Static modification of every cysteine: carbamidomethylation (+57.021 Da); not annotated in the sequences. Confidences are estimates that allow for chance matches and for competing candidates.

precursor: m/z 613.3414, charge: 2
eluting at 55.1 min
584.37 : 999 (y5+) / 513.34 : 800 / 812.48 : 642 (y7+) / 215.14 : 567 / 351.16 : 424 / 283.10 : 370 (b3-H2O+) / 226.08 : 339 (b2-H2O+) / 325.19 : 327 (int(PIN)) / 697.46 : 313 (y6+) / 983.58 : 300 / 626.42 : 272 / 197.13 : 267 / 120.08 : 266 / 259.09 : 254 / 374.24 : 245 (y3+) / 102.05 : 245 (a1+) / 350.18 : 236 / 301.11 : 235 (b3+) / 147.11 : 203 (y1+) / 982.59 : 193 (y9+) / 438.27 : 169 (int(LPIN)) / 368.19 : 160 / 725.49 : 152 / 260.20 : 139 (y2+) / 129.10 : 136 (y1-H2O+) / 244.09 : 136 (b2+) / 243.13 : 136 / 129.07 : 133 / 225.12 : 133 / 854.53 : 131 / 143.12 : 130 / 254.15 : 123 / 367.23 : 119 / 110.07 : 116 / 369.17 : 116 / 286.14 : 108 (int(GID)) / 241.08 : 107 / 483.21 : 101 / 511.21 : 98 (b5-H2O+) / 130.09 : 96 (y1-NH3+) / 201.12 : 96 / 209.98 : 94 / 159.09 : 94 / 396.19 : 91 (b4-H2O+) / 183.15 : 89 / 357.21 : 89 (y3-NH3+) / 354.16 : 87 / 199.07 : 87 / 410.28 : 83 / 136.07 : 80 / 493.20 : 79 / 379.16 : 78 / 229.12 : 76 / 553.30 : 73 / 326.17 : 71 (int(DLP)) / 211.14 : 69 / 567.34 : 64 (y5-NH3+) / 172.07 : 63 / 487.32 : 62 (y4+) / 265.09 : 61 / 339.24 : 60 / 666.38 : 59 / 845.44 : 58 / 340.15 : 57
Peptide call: ENGIDLPINIK
Match confidence: confident
Mods: none
Elemental formula: C54H92N14O18
Precursor error: -2.6 ppm
Intensity explained: 45%
Precursor neutral mass: 1224.668 Da
Looks chimeric with: EIEEVLPGVLK, charge 2, m/z 613.35; its peaks: b2+ = 243.13; y5+ = 513.34; y6+ = 626.42; y7+ = 725.49; y8+ = 854.53; y9+ = 983.58

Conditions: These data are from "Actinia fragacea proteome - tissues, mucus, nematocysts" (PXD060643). The sample was obtained from Actinia fragacea. Conditions of this sample: extract: SDT buffer protein extract, trypsin digest. Cleaved with trypsin. The instrument was Q Exactive HF, and the fragmentation method was HCD.